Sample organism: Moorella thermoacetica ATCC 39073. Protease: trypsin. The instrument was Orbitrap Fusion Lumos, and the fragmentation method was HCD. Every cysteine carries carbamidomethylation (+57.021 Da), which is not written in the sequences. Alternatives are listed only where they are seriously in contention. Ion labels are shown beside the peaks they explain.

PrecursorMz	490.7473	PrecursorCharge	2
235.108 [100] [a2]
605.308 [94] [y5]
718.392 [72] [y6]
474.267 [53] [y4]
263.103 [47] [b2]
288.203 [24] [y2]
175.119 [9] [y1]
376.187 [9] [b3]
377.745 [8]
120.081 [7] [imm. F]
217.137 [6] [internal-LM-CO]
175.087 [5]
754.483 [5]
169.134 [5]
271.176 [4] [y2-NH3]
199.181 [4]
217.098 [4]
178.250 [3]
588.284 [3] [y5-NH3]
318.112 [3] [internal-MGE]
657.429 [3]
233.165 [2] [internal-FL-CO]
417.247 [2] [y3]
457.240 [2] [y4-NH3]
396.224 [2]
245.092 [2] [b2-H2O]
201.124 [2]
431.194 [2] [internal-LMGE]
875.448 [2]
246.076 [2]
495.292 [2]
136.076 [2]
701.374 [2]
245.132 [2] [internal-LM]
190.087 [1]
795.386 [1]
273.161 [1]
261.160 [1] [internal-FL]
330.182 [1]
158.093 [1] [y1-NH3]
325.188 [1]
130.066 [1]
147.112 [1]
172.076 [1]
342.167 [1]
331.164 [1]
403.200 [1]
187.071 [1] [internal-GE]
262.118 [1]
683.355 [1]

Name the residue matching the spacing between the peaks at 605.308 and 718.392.
The match is leucine or isoleucine (L/I): gap 113.084, residue mass 113.084.

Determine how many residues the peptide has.
8 residues.

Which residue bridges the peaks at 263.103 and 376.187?
Taking the difference yields 113.084, in agreement with leucine or isoleucine (L/I), residue mass 113.084.

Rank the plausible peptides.
DFLMGEIR
Probability correct: 99%
Alternatives: none

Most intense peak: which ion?
It is a2 at m/z 235.108: the first 2 residues (DF), charge 1+, minus CO.

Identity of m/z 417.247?
m/z 417.247 is identified as y3, representing the last 3 residues (EIR), charge 1+.